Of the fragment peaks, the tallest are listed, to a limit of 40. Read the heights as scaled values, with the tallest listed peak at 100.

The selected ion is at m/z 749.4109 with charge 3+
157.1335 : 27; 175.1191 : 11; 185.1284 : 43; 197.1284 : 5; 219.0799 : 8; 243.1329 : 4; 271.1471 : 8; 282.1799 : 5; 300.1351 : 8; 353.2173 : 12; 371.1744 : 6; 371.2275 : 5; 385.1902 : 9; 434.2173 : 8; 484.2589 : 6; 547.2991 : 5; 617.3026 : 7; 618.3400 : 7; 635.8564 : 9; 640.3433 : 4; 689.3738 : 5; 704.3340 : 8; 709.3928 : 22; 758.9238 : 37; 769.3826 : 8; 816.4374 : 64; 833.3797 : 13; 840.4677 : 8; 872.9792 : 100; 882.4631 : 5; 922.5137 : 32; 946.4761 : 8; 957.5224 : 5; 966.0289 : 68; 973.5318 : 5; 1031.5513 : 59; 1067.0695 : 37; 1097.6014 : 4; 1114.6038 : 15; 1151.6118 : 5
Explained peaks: y1 = 175.1191, y4 = 434.2173, y5 = 547.2991, y6 = 618.3400, y7 = 689.3738, y12 = 1114.6038, y13++ = 635.8564, y14++ = 709.3928, y15++ = 758.9238, y16++ = 816.4374, y17++ = 872.9792, y18++ = 922.5137, y19++ = 966.0289, y20++ = 1031.5513, y21++ = 1067.0695, b2 = 185.1284, y19-NH3++ = 957.5224, b4-H2O = 385.1902, b5-H2O = 484.2589, a2 = 157.1335, int. MS = 219.0799
Possible identities:
1) IAMSVLDVFRPTVGAAALGMAR (almost certain)
PTMs: none | Error: +1.5 ppm | Intensity explained: 82% | Bonds covered: 15 of 21 | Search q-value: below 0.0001 | Protein: Acyl-CoA dehydrogenase domain protein (Pden_5091, A1BCA7) | Location: 232-253 | Neutral mass: 2245.211 Da | Residues whose order the peaks leave open: P11-A15, G19-A21

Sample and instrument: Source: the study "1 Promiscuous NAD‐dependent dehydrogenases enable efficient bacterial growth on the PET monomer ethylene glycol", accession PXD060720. The analysed material came from Paracoccus denitrificans SD1. Peptides were generated by digestion with trypsin. Fragmentation by HCD; spectra measured on Orbitrap Exploris 480.